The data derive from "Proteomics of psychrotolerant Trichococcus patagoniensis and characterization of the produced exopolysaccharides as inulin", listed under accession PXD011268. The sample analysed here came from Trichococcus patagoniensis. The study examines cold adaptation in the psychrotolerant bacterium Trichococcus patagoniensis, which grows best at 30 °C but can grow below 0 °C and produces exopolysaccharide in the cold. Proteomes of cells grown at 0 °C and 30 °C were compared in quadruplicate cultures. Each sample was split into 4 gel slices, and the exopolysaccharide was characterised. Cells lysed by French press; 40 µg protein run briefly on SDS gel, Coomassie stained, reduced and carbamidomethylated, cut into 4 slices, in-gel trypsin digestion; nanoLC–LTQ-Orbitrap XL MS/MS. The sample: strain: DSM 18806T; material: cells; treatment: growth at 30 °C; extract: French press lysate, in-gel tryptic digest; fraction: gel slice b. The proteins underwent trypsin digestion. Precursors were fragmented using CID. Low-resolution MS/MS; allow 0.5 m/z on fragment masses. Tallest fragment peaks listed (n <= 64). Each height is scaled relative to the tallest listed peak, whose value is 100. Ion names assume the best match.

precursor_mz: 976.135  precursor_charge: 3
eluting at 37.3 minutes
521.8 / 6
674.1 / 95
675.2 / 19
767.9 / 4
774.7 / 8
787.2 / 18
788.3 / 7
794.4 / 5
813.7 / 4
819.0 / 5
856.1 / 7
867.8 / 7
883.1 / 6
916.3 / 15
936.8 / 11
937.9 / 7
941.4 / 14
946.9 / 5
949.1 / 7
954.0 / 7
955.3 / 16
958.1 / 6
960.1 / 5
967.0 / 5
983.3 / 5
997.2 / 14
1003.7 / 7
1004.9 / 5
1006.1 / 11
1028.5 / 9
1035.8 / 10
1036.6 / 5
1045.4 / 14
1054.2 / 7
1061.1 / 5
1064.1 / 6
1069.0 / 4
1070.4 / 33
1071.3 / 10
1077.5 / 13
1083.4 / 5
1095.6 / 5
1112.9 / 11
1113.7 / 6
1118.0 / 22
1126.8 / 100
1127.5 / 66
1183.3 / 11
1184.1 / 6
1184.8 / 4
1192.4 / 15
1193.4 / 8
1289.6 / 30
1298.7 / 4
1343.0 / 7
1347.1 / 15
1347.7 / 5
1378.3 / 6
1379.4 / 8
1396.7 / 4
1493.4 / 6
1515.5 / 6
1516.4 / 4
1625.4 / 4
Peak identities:
| m/z | ion |
|---|---|
| 674.1 | y6 |
| 675.2 | y6 iso1 |
| 774.7 | b13^2 |
| 787.2 | y7 |
| 788.3 | y7 iso1 |
| 856.1 | b7 |
| 867.8 | b15^2 |
| 916.3 | y8 |
| 936.8 | y16^2 |
| 941.4 | b16^2 |
| 955.3 | b8 |
| 997.2 | b17-H2O^2 or b17-NH3^2 |
| 1006.1 | b17^2 |
| 1035.8 | y18^2 |
| 1045.4 | y9 |
| 1054.2 | b9 |
| 1070.4 | b18^2 |
| 1118.0 | b19-H2O^2 |
| 1126.8 | b19^2 |
| 1183.3 | b10 |
| 1192.4 | y10 |
| 1193.4 | y10 iso1 |
| 1289.6 | b22^2 |
| 1343.0 | y23^2 |
| 1347.1 | b23^2 |
| 1378.3 | y12 |
| 1493.4 | y13 |
Rank 1: LQKEEDIVVESYDGEFEEIPEVDSK
Match probability: 99%
Alternative assignments: none
Mods: none | Elemental formula: C128H196N28O50 | Monoisotopic mass: 2925.3655 Da | Measured neutral mass: 2925.383 Da | Residues the ladder does not order: L1-Q2, K3-I7, S11-Y12, G14-E15, P20-V22, S24-K25